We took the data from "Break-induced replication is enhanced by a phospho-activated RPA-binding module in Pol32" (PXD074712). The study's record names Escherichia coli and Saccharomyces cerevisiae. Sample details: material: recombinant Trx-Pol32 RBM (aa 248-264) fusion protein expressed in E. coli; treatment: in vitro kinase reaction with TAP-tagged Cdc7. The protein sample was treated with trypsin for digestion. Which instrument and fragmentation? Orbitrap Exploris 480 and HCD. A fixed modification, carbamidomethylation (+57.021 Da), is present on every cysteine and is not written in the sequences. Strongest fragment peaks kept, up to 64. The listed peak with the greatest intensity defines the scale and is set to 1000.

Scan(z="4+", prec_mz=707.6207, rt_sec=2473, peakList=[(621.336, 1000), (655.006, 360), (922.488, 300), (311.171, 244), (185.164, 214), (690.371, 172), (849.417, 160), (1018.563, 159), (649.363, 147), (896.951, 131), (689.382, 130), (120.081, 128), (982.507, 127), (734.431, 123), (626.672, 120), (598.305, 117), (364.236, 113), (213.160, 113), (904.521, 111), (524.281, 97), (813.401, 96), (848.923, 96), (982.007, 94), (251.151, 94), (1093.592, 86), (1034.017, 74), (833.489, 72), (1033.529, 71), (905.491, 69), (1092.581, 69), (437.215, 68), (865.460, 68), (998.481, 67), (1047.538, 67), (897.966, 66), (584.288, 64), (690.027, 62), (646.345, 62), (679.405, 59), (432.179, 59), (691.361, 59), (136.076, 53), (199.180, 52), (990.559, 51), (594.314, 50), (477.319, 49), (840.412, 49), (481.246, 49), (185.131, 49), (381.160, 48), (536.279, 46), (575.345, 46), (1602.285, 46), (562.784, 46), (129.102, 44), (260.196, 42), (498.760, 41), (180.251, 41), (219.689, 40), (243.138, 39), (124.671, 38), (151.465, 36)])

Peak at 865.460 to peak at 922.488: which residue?
Between the peaks lies a gap of 57.028, matching glycine (G), for which the residue mass is 57.021.

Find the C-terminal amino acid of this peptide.
Residue: arginine (R).

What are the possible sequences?
1) LVADHLIAANLAGHDSHGIGMIPSYVR [near certain, 99%]

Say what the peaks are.
136.076 (Y immonium); 185.164 (a2); 213.160 (b2); 251.151 (int. HL); 311.171 (y5(2+)); 364.236 (int. HLI); 437.215 (int. ADHL); 524.281 (y4); 536.279 (b5); 598.305 (b18(3+)); 621.336 (y5); 649.363 (b6); 655.006 (b20(3+)); 690.371 (b14-NH3(2+)); 734.431 (y6); 813.401 (y15(2+)); 833.489 (b8); 840.412 (y16-NH3(2+)); 848.923 (y16(2+)); 849.417 (y16(2+) M+1); 865.460 (y7); 896.951 (b18(2+)); 904.521 (b9); 922.488 (y8); 982.007 (b20(2+)); 982.507 (b20(2+) M+1); 1018.563 (b10); 1033.529 (y20(2+)); 1047.538 (b21(2+)); 1092.581 (y10); 1093.592 (y10 M+1)

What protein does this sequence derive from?
Hydroxycarboxylate dehydrogenase B (hcxB, P58409, Escherichia coli), residues 32 to 58 (other genes whose proteins hold it: 1).